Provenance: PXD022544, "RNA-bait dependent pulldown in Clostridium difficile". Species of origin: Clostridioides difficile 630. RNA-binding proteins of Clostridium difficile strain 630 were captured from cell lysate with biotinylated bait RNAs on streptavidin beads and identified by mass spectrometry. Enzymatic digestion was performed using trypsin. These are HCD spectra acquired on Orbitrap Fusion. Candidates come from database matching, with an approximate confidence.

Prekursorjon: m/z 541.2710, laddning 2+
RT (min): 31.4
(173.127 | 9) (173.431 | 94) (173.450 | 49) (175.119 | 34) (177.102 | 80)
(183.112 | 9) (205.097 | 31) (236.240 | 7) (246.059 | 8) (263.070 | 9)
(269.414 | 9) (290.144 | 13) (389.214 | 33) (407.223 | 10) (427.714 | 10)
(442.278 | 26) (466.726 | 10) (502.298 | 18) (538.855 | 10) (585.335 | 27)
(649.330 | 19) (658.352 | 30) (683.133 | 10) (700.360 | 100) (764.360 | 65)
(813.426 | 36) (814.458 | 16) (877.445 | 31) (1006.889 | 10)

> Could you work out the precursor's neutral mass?
It comes to 1080.527 Da, via (m/z − 1.00728) × 2.

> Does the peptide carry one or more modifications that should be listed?
Yes, specifically oxidation on M5.

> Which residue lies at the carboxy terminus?
Arginine (R)

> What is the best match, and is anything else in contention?
GFIDM[+15.9949]IVDR, probability 99%

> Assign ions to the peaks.
175.119 (y1); 177.102 (a2); 205.097 (b2); 290.144 (y2); 389.214 (y3); 502.298 (y4); 585.335 (y5-CH4SO); 649.330 (y5); 700.360 (y6-CH4SO); 764.360 (y6); 877.445 (y7)

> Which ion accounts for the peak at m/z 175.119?
The signal at m/z 175.119 corresponds to y1, namely the last residue (R), charge 1+.

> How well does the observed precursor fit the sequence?
Calculated m/z 541.2710 implies an error of +0.1 ppm.

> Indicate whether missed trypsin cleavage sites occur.
No missed cleavages.